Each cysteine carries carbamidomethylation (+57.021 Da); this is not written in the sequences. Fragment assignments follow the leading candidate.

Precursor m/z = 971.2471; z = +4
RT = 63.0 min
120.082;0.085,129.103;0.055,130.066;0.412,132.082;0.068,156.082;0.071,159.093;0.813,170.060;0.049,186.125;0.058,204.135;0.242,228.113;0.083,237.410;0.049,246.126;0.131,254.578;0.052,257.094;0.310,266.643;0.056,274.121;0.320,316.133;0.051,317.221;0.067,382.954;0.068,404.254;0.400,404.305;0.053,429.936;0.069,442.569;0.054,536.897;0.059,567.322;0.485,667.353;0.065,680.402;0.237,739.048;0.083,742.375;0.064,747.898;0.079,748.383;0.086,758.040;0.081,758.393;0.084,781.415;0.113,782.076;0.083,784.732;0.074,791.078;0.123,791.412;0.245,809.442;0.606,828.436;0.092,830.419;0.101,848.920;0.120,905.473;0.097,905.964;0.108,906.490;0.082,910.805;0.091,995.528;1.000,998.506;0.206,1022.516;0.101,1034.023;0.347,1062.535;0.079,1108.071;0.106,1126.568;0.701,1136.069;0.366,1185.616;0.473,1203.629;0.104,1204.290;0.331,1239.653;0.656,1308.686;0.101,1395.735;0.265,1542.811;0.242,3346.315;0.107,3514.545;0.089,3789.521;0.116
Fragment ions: 204.14 -> y2+ +GK | 317.22 -> y3+ +L | 404.25 -> y4+ +S | 567.32 -> y5+ +Y | 680.40 -> y6+ +I | 809.44 -> y7+ +E | 995.53 -> y8+ +W | 1126.57 -> y9+ +M | 1239.65 -> y10+ +L | 1395.74 -> y12+ +GV | 1542.81 -> y13+ +F | 1203.63 -> y31+++ | 274.12 -> b2+ +WS | 129.10 -> y1-H2O+ | 186.13 -> y2-H2O+ | 791.41 -> b7-H2O+ | 246.13 -> a2+ | 316.13 -> WE internal | 667.35 -> PPEVLM internal | 120.08 -> F immonium | 159.09 -> W immonium
Likeliest peptide: WSPPEVLMYSKFSSKSDIWAFGVLMWEIYSLGK (prob. 0.90)
Mods: none
Chemical formula: C186H269N39O48S2
Monoisotopic mass: 3880.9249 Da
Precursor error: +8.9 ppm
Taxon: Homo sapiens

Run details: Source organism: Homo sapiens. Proteins were proteolysed with trypsin. Fragmentation | HCD.